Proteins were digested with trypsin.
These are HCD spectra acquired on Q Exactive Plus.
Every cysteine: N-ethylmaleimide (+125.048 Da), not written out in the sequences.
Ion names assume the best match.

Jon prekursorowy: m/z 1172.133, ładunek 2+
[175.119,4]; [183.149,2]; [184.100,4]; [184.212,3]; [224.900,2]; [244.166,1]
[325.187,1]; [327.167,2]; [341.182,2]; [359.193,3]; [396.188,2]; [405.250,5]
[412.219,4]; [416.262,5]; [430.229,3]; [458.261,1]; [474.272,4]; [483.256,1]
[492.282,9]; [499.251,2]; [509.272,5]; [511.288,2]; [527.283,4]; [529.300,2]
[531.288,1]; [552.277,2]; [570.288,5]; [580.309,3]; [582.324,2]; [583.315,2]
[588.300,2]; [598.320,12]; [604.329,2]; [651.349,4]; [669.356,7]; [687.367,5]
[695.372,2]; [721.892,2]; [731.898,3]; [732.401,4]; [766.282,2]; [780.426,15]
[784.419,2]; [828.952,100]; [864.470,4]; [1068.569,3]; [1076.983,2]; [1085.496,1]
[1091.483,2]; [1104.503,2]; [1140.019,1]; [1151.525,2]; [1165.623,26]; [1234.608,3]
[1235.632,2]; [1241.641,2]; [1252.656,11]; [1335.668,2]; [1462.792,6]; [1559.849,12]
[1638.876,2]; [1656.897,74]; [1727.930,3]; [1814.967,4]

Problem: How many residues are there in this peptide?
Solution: It has 23 residues.

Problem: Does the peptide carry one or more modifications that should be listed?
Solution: None to report.

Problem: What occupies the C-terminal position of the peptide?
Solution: R (arginine).

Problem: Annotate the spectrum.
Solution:
175.119 → y1 +R
416.262 → y3 +LQ
531.288 → y4 +D
1068.569 → y9
1165.623 → y10 +P
1252.656 → y11 +S
1462.792 → y13 +PI
731.898 → y13++
1559.849 → y14 +P
780.426 → y14++
1656.897 → y15 +P
828.952 → y15++
1727.930 → y16 +A
864.470 → y16++
1814.967 → y17 +S
458.261 → b5
529.300 → b6 +A
687.367 → b8 +SA
784.419 → b9 +P
1235.632 → y11-NH3
1638.876 → y15-H2O
511.288 → b6-H2O
598.320 → b7-H2O
669.356 → b8-H2O
327.167 → internal ASAP
359.193 → internal SSLA
405.250 → internal PPPI
492.282 → internal PPPIS
732.401 → y13++ 13C

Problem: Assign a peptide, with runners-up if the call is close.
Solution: VSSLAASAPPPISPPPTIEDLQR
Certainty: firm, 99%

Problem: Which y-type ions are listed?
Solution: y1, y3, y4, y9, y10, y11, y13, y14, y15, y16 and y17.